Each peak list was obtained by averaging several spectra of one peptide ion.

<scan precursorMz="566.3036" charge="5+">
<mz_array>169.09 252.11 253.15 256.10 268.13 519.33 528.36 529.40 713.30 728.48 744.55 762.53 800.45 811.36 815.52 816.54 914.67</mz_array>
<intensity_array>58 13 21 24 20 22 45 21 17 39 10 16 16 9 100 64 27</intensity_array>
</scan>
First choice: AKVEGNLPVFGFHDPASFVSSIQKPR - 60%
Assigned peaks: y4 528.36, y6 +SI 728.48, y7 +S 815.52, y8 +V 914.67, b10-H2O++ 519.33, y4 isotope 529.40, y7 isotope 816.54

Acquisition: The sample analysed here came from Zea mays. Fragmentation | HCD. The fragment scans are low resolution (about ±0.5 m/z).